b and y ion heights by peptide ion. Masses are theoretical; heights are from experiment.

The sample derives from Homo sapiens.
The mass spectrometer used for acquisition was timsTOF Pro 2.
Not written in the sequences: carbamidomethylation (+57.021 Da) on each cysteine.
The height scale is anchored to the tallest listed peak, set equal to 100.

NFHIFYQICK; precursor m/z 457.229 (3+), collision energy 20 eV
- (210.617, 53) [y3²⁺]
- (307.143, 37) [y2]
- (330.169, 49) [b5²⁺]
- (356.178, 71) [y5²⁺]
- (399.178, 37) [b3]
- (411.700, 49) [b6²⁺]
- (420.228, 100) [y3]
- (475.730, 59) [b7²⁺]
- (512.262, 32) [b4]
- (548.286, 75) [y4]
- (554.784, 69) [y8²⁺]
- (628.318, 62) [y9²⁺]
- (659.330, 62) [b5]
- (711.349, 33) [y5]
- (822.393, 43) [b6]
- (858.418, 32) [y6]
- (950.452, 30) [b7]
- (971.502, 41) [y7]

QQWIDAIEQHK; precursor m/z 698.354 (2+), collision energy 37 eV
- (257.124, 86) [b2]
- (412.230, 100) [y3]
- (443.204, 94) [b3]
- (541.273, 86) [y4]
- (556.288, 99) [b4]
- (654.357, 51) [y5]
- (725.394, 61) [y6]
- (742.352, 77) [b6]
- (840.421, 49) [y7]
- (953.505, 10) [y8]
- (1139.584, 71) [y9]

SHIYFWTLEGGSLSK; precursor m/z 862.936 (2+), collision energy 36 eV
- (225.098, 41) [b2]
- (338.182, 70) [b3]
- (491.282, 47) [y5]
- (501.246, 64) [b4]
- (548.304, 28) [y6]
- (648.314, 99) [b5]
- (677.346, 54) [y7]
- (790.430, 100) [y8]
- (834.393, 45) [b6]
- (891.478, 31) [y9]
- (935.441, 30) [b7]
- (1077.557, 67) [y10]
- (1224.626, 16) [y11]
- (1234.589, 30) [b10]
- (1387.689, 56) [y12]

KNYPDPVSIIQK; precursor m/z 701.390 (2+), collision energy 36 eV
- (388.255, 63) [y3]
- (406.208, 74) [b3]
- (588.372, 23) [y5]
- (618.288, 76) [b5]
- (687.440, 68) [y6]
- (784.493, 100) [y7]
- (814.409, 54) [b7]
- (899.520, 82) [y8]
- (901.441, 40) [b8]
- (996.572, 63) [y9]
- (1014.525, 55) [b9]
- (1127.609, 21) [b10]
- (1159.636, 40) [y10]
- (1273.679, 39) [y11]